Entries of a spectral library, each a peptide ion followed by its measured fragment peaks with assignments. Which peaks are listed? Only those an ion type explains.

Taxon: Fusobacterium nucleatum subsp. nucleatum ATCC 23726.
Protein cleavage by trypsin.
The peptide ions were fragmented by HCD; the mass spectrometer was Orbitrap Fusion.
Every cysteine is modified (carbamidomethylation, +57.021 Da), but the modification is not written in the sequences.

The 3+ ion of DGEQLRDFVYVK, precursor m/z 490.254
575.818 Th / 8 y9-NH3(2+)
520.301 Th / 8 y8(2+)
508.314 Th / 17 y4
409.245 Th / 17 y3
263.140 Th / 7 int. VY
246.182 Th / 21 y2
235.145 Th / 14 int. VY-CO
173.056 Th / 13 b2
147.113 Th / 60 y1
145.061 Th / 16 a2
136.076 Th / 100 immonium Y
130.086 Th / 42 y1-NH3
129.102 Th / 35 y1-H2O
P(correct): 0.99

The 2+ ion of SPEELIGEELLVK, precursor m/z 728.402
1142.667 Th / 26 y10
1013.625 Th / 30 y9
900.541 Th / 58 y8
787.457 Th / 100 y7
708.358 Th / 22 b7-H2O
601.393 Th / 18 y5
556.262 Th / 38 b5
538.252 Th / 23 b5-H2O
528.268 Th / 32 a5
472.350 Th / 24 y4
469.230 Th / 31 int. PEEL
443.178 Th / 76 b4
429.199 Th / 51 int. IGEE
359.266 Th / 31 y3
356.146 Th / 51 int. PEE
316.114 Th / 38 int. GEE
314.135 Th / 62 b3
296.125 Th / 31 b3-H2O
259.093 Th / 27 int. EE
246.182 Th / 30 y2
227.103 Th / 43 int. PE
187.072 Th / 19 int. GE
185.092 Th / 63 b2
157.097 Th / 63 a2
147.113 Th / 38 y1
129.102 Th / 27 y1-H2O
P(correct): 0.99

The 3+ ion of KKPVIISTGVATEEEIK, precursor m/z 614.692
1163.580 Th / 12 y11
1076.547 Th / 9 y10
975.500 Th / 22 y9
924.589 Th / 15 b9
918.479 Th / 10 y8
819.411 Th / 62 y7
801.400 Th / 10 y7-H2O
748.374 Th / 38 y6
679.488 Th / 11 b6
647.325 Th / 13 y5
566.403 Th / 29 b5
518.283 Th / 15 y4
489.183 Th / 13 int. TEEE
423.297 Th / 10 int. PVII
389.240 Th / 7 y3
371.230 Th / 8 y3-H2O
310.213 Th / 31 int. PVI
260.197 Th / 100 y2
257.198 Th / 13 b2
242.187 Th / 10 y2-H2O
147.113 Th / 43 y1
P(correct): 0.99

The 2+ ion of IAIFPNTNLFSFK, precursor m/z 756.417
1218.650 Th / 11 b11
1214.625 Th / 18 y10
1067.555 Th / 62 y9
1050.535 Th / 8 y9-NH3
970.502 Th / 21 y8
856.459 Th / 16 y7
687.348 Th / 10 int. PNTNLF
641.368 Th / 11 y5
540.280 Th / 17 int. PNTNL
534.281 Th / 16 y9(2+)
528.284 Th / 18 y4
525.772 Th / 8 y9-NH3(2+)
427.195 Th / 16 int. PNTN
381.215 Th / 17 y3
313.152 Th / 12 int. PNT
298.213 Th / 30 b3
294.182 Th / 10 y2
261.160 Th / 11 int. IF
233.165 Th / 19 int. IF-CO
216.098 Th / 8 int. NT
212.103 Th / 15 int. PN
185.129 Th / 100 b2
157.134 Th / 32 a2
147.113 Th / 13 y1
129.102 Th / 17 y1-H2O
P(correct): 0.99